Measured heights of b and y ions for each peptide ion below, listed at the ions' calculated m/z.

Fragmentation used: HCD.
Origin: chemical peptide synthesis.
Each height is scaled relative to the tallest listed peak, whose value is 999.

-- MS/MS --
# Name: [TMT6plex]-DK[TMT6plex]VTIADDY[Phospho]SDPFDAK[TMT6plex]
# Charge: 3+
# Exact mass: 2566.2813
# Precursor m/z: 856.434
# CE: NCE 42
m/z	height	Ion
345.197	280	b(1)
351.731	170	b(2)^2
376.276	410	y(1)
401.265	170	b(3)^2
403.734	60	y(5)^2
447.313	999	y(2)
451.789	579	b(4)^2
508.331	190	b(5)^2
543.850	120	b(6)^2
562.340	420	y(3)
601.363	310	b(7)^2
658.877	460	b(8)^2
702.455	140	b(2)
709.408	240	y(4)
780.392	20	b(9)^2
801.523	90	b(3)
806.461	579	y(5)
881.421	40	b(11)^2
902.571	110	b(4)
921.488	30	y(6)
1008.520	30	y(7)
1015.655	40	b(5)
1086.692	20	b(6)
1201.719	30	b(7)
1316.746	30	b(8)

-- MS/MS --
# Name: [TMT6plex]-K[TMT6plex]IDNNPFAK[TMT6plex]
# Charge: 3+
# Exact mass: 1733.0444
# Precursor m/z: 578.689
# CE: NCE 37
m/z	height	Ion
294.218	110	b(1)^2
346.221	150	y(4)^2
350.760	40	b(2)^2
376.276	300	y(1)
408.273	999	b(3)^2
447.313	509	y(2)
465.295	300	b(4)^2
522.316	779	b(5)^2
570.843	210	b(6)^2
587.428	80	b(1)
594.381	310	y(3)
644.377	120	b(7)^2
679.895	60	b(8)^2
691.434	579	y(4)
700.512	20	b(2)
805.477	70	y(5)
815.539	80	b(3)
919.520	140	y(6)
929.582	70	b(4)
1034.547	40	y(7)
1043.625	140	b(5)
1147.631	20	y(8)
1287.746	10	b(7)

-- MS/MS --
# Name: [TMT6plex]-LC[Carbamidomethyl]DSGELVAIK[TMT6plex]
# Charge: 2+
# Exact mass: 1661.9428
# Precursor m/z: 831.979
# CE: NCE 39
m/z	height	Ion
343.254	450	b(1)
376.276	999	y(1)
489.360	460	y(2)
503.285	150	b(2)
560.397	659	y(3)
618.312	759	b(3)
659.465	250	y(4)
705.344	120	b(4)
762.365	110	b(5)
772.549	160	y(5)
891.408	609	b(6)
901.592	30	y(6)
958.613	70	y(7)
1004.492	529	b(7)
1045.646	180	y(8)
1103.560	390	b(8)
1160.672	50	y(9)
1174.598	350	b(9)
1287.682	120	b(10)
1320.703	100	y(10)

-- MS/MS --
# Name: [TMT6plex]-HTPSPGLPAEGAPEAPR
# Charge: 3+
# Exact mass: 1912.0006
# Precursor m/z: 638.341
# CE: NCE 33
m/z	height	Ion
175.119	150	y(1)
234.642	30	b(2)^2
272.172	180	y(2)
285.156	120	y(5)^2
326.684	320	b(4)^2
343.209	400	y(3)
367.229	509	b(1)
375.211	40	b(5)^2
403.722	529	b(6)^2
460.264	70	b(7)^2
468.277	859	b(2)
472.251	70	y(4)
497.751	100	y(10)^2
508.790	40	b(8)^2
544.309	10	b(9)^2
565.330	30	b(3)
569.304	779	y(5)
640.341	140	y(6)
652.362	629	b(4)
697.363	809	y(7)
806.436	500	b(6)
826.405	609	y(8)
897.442	629	y(9)
919.520	300	b(7)
994.495	999	y(10)
1107.579	10	y(11)
1164.601	30	y(12)
1261.654	10	y(13)

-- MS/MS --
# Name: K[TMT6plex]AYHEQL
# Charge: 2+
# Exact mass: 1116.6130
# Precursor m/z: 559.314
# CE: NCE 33
m/z	height	Ion
260.160	90	y(2)
365.216	649	b(4)^2
389.203	50	y(3)
429.302	170	b(2)
429.737	999	b(5)^2
493.766	789	b(6)^2
526.262	110	y(4)
592.366	599	b(3)
729.424	300	b(4)
858.467	140	b(5)